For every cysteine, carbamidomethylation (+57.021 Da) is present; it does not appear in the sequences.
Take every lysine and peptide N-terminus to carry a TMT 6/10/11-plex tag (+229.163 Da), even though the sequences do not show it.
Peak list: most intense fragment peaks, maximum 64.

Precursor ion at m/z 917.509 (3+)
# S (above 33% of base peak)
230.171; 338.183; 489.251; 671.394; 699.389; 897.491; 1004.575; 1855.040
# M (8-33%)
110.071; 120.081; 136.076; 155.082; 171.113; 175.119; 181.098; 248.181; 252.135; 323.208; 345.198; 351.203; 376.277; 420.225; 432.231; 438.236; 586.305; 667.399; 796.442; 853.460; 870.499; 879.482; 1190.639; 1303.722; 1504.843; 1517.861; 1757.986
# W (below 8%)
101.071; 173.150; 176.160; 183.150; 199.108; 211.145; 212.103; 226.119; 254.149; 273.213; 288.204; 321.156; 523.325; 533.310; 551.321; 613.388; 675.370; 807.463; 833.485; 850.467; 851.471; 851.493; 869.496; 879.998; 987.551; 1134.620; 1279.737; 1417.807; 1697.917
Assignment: DSGPLPTPPGVSLLGEPPKDYR
Match confidence: 99%
Modified residues: only the fixed ones
Chemical formula: C119[13C]8H202N28[15N]2O37
Monoisotopic mass: 2749.5056 Da
Bond coverage: 12 of 21
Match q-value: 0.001
Order not shown by the fragments: P8-L13, G15-E16, P17-D20
Explained peaks: 338.183 [y2] | 699.389 [b5] | 1004.575 [y6] | 897.491 [b7] | 230.171 [whole tag] | 671.394 [a5] | 489.251 [b3] | 1190.639 [y8] | 586.305 [b4] | 879.482 [b7-H2O] | 351.203 [int(PPGV)] | 667.399 [int(PPKD)] | 345.198 [b1] | 252.135 [int(PPG)] | 175.119 [y1] | 136.076 [immonium Y] | 1303.722 [y9] | 438.236 [int(PPGVS)] | 432.231 [b2] | 181.098 [int(PT-H2O)] | 171.113 [int(LG)] | 155.082 [int(GP)] | 796.442 [b6] | 869.496 [a7] | 199.108 [int(PT)] | 987.551 [y6-NH3] | 183.150 [int(PL-CO)] | 211.145 [int(PL)] | 321.156 [y2-NH3] | 254.149 [int(PGV)] | 551.321 [int(PPGVSL)]

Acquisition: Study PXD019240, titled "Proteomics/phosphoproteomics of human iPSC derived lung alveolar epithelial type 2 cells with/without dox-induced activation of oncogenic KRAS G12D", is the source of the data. The biological source of the sample is Homo sapiens. The proteins were cleaved with trypsin. The instrument in this experiment was Q Exactive HF-X. Processing: isotope clusters collapsed and converted to charge 1; other peaks left as measured.